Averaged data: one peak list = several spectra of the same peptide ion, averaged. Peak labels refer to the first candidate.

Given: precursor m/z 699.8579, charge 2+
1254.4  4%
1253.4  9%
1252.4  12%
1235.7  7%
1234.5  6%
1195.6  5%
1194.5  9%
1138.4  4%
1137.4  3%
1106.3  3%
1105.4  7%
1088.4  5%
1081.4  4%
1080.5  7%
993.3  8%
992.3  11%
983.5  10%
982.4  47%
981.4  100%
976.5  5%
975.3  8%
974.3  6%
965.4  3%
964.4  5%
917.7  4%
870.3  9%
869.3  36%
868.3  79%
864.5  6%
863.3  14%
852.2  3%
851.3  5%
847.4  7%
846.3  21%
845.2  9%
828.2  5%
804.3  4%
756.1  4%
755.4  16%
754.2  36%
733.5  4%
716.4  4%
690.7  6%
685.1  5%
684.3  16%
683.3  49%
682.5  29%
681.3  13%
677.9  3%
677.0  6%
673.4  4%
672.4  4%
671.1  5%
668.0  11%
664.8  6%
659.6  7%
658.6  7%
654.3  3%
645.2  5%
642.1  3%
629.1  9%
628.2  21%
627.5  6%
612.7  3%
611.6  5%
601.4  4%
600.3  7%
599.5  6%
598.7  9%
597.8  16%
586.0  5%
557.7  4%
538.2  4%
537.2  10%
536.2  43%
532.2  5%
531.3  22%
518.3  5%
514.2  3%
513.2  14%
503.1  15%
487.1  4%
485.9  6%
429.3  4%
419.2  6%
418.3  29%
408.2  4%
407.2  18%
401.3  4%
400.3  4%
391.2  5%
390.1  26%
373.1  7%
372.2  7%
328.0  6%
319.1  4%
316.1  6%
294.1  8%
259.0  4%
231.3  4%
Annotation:
m/z 981.4: y8
m/z 868.3: y7
m/z 683.3: y5
m/z 982.4: y8 M+1
m/z 536.2: y4
m/z 869.3: y7 M+1
m/z 754.2: y6
m/z 418.3: b5
m/z 390.1: a5 or y3-17
m/z 531.3: b6
m/z 846.3: b9-17
m/z 628.2: b7-17
m/z 407.2: y3
m/z 597.8: y11^2+
m/z 684.3: y5 M+1
m/z 513.2: b6-18
m/z 863.3: b9
m/z 1252.4: b12
m/z 992.3: b10
m/z 537.2: y4 M+1
m/z 629.1: b7-17 M+1
m/z 1253.4: b12 M+1
m/z 1194.5: y11
m/z 845.2: b9-18
m/z 993.3: b10 M+1
m/z 294.1: y2
m/z 975.3: b10-17
m/z 847.4: b9-17 M+1
m/z 1080.5: y9
m/z 1105.4: b11
m/z 419.2: b5 M+1
m/z 1234.5: b12-18
m/z 974.3: b10-18
m/z 645.2: b7
m/z 532.2: b6 M+1
m/z 1088.4: b11-17
m/z 1195.6: y11 M+1
m/z 851.3: y7-17
m/z 408.2: y3 M+1
m/z 319.1: b4
m/z 1081.4: y9 M+1
m/z 716.4: b8
m/z 514.2: b6-18 M+1
m/z 1106.3: b11 M+1
m/z 1137.4: y10
Proposed sequence: GFGGVLNAFELM[Oxidation]K - very high
Calculated monoisotopic mass: 1397.7013 Da
Share of listed intensity explained: 70%
Taxon: Escherichia coli
Residues whose order the peaks leave open: G1-F2

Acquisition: Species of origin: Escherichia coli. Which fragmentation method? CID. MS2 resolution: low (0.5 m/z tolerance).